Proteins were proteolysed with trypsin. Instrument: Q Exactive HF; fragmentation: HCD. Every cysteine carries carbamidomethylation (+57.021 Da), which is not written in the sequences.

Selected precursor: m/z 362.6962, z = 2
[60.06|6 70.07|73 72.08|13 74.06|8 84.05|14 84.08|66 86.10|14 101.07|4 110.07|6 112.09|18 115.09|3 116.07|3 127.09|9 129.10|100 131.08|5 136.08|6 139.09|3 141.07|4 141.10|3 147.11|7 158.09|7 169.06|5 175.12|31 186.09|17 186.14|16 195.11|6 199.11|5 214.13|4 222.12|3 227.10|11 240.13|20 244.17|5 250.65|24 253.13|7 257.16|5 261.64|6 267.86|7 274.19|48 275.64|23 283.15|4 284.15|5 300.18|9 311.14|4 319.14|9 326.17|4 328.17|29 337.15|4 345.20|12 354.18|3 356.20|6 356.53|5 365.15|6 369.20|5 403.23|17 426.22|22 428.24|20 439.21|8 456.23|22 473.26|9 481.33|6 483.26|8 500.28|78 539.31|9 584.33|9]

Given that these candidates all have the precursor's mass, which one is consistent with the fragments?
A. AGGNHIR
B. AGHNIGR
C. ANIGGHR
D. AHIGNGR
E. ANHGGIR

Choice C, ANIGGHR.

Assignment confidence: 90%
Labelled peaks: 86.10: imm L/I; 110.07: imm H; 112.09: imm R-NH3; 158.09: a2; 169.06: b2-NH3; 175.12: y1; 186.09: b2; 261.64: y5-NH3^2+; 275.64: b6^2+; 354.18: precursor-NH3^2+; 356.20: b4; 369.20: y3; 426.22: y4; 539.31: y5